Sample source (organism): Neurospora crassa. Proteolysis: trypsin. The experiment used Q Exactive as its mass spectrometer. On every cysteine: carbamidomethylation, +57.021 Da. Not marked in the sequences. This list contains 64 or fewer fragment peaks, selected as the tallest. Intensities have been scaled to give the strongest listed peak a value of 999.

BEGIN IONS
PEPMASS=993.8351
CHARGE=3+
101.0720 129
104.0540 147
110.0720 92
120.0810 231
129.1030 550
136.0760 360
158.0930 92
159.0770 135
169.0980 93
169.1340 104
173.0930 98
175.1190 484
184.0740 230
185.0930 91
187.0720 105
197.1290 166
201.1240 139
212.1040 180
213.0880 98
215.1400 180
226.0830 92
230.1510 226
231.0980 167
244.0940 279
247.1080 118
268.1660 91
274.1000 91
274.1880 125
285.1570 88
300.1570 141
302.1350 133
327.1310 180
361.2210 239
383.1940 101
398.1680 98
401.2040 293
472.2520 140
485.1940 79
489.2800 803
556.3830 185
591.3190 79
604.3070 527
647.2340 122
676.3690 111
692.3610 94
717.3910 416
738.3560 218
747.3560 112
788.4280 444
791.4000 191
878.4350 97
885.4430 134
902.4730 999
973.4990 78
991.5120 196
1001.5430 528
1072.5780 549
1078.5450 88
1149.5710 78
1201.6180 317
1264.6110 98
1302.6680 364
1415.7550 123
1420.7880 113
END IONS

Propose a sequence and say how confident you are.
ADITKFDSLSADQTALTEAVNALDQSVR
Estimated confidence: 0.99

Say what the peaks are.
y8 = 902.47 | y4 = 489.28 | y10 = 1072.58 | y9 = 1001.54 | y5 = 604.31 | y1 = 175.12 | y7 = 788.43 | y6 = 717.39 | y12 = 1302.67 | y11 = 1201.62 | b4 = 401.20 | internal DQ = 244.09 | y3 = 361.22 | imm(F) = 120.08 | internal TK = 230.15 | b14-H2O²⁺ = 738.36 | b9 = 991.51 | b7 = 791.40 | internal IT = 215.14 | internal TE = 231.10 | internal IT-H2O = 197.13 | b3 = 300.16 | y4-NH3 = 472.25 | internal SL = 201.12 | a2 = 159.08 | y8-NH3 = 885.44 | internal TEA = 302.14 | imm(Q) = 101.07 | y2 = 274.19 | y13 = 1415.76 | b14²⁺ = 747.36 | b6 = 676.37 | b2 = 187.07 | b4-H2O = 383.19 | internal TE-H2O = 213.09 | b12 = 1264.61 | internal TA = 173.09 | b8 = 878.44 | y1-NH3 = 158.09 | internal AVN = 285.16 | b10 = 1078.55 | b9-H2O = 973.50

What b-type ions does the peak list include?
b2, b3, b4, b6, b7, b8, b9, b10, b12 and b14.

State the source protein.
assimilatory sulfite reductase (NADPH) (cys-2, Q7RZE3), residues 547 to 574.

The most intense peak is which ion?
The peak at m/z 902.4730 belongs to y8, i.e. the last 8 residues (NALDQSVR), charge 1+.